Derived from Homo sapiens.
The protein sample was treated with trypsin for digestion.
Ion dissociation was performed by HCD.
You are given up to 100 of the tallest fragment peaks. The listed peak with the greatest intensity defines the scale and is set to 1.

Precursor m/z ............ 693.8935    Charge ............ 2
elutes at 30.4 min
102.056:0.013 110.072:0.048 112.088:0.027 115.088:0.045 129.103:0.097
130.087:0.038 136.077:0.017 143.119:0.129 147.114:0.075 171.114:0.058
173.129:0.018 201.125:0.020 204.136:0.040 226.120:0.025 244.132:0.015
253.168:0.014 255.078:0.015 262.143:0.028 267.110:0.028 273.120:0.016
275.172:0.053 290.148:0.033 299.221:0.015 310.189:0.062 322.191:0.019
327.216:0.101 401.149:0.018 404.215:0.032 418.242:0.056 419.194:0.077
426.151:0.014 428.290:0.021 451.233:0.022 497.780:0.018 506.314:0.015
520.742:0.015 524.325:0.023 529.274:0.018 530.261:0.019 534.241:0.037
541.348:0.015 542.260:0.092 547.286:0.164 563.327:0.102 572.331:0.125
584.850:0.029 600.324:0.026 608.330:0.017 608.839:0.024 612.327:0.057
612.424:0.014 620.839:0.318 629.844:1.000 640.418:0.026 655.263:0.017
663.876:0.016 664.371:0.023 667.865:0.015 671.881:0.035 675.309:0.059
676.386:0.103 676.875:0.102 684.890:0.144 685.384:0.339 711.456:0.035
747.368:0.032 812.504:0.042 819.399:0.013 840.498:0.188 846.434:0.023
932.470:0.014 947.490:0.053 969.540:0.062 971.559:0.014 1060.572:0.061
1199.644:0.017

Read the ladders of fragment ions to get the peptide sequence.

Given a precursor m/z of 693.8935 and a charge of 2+, the neutral mass equals 1385.772 Da.

Starting from water plus a proton (19.018), the y series reads from the C-terminus:
y1 147.114: +128.096 = K
y2 262.143: +115.029 = D
y3 418.242: +156.099 = R
y4 547.286: +129.044 = E
y6 747.368: +200.082 = a gap consistent with A + E
y7 846.434: +99.066 = V
y8 947.490: +101.056 = T
y9 1060.572: +113.082 = L/I
Delta mass, final y ion to intact peptide (MH+): 326.21 = residues not identified by this step

b ladder from the N-terminus, baseline proton = 1.007:
b2 171.114: +170.107 = a gap consistent with A + V, or G + L/I
b3 327.216: +156.102 = R
b5 541.348: +214.132 = a gap consistent with L/I + T
b6 640.418: +99.070 = V
b7 711.456: +71.038 = A
b8 840.498: +129.042 = E
b9 969.540: +129.042 = E
End of the b ladder to MH+ - H2O: 399.23 = residues not identified by this step

The steps fix <170.107>RLTVAEERDK, where a mass stands for residues that they leave open. Leu and Ile weigh the same, so both are written L.

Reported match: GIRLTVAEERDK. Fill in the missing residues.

GI weighs 170.106, for the gap of 170.107.
Total: 1385.763 Da calculated, 1385.772 Da from the precursor.

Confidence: 99%
Fragment annotation:
  102.056 immonium E
  112.088 immonium R-17
  129.103 y1-18
  130.087 y1-17
  143.119 a2
  147.114 y1
  171.114 b2
  173.129 internal-TV-28
  201.125 internal-TV
  244.132 y2-18
  262.143 y2
  299.221 a3
  310.189 b3-17
  327.216 b3
  418.242 y3
  524.325 b5-17
  529.274 y4-18
  530.261 y4-17
  541.348 b5
  547.286 y4
  563.327 b10(2+)
  600.324 y10-17(2+)
  608.839 y10(2+)
  612.327 b11-17(2+)
  612.424 a6
  620.839 b11(2+)
  640.418 b6
  684.890 precursor-18(2+)
  685.384 precursor-17(2+)
  711.456 b7
  747.368 y6
  812.504 a8
  840.498 b8
  846.434 y7
  947.490 y8
  969.540 b9
  1060.572 y9
  1199.644 y10-17